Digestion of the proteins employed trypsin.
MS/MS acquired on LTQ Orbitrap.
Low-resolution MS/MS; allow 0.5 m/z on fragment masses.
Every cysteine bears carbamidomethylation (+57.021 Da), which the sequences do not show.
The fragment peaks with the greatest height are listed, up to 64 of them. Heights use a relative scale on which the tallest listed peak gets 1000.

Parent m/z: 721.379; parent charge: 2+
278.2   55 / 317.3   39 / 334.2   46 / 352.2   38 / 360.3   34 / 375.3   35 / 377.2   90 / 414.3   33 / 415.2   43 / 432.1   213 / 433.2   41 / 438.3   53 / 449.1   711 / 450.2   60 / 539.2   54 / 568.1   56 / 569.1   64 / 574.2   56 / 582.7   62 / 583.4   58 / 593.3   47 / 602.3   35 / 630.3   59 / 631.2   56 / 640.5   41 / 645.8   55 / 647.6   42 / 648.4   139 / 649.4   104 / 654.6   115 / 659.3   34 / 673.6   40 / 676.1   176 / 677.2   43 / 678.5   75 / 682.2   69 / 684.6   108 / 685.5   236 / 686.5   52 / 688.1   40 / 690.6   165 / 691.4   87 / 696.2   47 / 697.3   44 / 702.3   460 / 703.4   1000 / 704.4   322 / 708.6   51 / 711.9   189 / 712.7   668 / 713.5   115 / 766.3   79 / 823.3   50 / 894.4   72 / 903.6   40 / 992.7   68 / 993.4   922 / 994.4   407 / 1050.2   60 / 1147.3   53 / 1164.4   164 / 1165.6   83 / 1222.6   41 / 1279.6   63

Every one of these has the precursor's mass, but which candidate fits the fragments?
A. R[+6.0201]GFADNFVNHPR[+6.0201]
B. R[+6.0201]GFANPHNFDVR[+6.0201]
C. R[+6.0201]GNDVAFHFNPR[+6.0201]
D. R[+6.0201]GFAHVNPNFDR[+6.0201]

C, sequence R[+6.0201]GNDVAFHFNPR[+6.0201].

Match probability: 0.99
Annotated peaks: y2 = 278.2 | b3 = 334.2 | b4-NH3 = 432.1 | b4-NH3 M+1 = 433.2 | b4 = 449.1 | b4 M+1 = 450.2 | y4 = 539.2 | b6-NH3 = 602.3 | y5-NH3 = 659.3 | y5 = 676.1 | y5 M+1 = 677.2 | precursor-H2O 2+ = 712.7 | b7 = 766.3 | y6 = 823.3 | y7 = 894.4 | y8 = 993.4 | y8 M+1 = 994.4 | b10-NH3 = 1147.3 | b10 = 1164.4 | b10 M+1 = 1165.6 | y10 = 1222.6 | y11 = 1279.6